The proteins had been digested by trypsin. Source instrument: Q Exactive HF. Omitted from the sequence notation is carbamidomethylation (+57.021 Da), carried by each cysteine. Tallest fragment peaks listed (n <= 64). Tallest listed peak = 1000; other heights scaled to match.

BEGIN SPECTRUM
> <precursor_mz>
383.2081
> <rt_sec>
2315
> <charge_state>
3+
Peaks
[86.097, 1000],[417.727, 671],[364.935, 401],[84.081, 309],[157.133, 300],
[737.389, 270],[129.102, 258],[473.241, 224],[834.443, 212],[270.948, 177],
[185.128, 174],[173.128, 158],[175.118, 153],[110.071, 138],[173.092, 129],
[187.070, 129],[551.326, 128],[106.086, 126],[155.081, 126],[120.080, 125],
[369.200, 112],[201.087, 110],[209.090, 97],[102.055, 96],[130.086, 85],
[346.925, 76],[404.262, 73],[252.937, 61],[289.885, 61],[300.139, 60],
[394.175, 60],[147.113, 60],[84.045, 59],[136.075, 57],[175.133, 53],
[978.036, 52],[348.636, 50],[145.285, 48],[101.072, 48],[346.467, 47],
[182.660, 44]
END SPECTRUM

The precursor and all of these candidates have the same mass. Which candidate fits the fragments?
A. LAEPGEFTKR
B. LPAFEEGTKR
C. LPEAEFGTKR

A, namely LAEPGEFTKR.

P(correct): 0.99
Fragment matches:
* 84.045 = imm(E-H2O)
* 84.081 = imm(K-NH3)
* 86.097 = imm(L/I)
* 102.055 = imm(E)
* 120.080 = imm(F)
* 155.081 = internal PG
* 157.133 = a2
* 173.092 = internal AE-CO
* 175.118 = y1
* 185.128 = b2
* 187.070 = internal GE
* 201.087 = internal AE
* 369.200 = y6 2+
* 404.262 = y3
* 417.727 = y7 2+
* 473.241 = y8-H2O 2+
* 551.326 = y4
* 737.389 = y6
* 834.443 = y7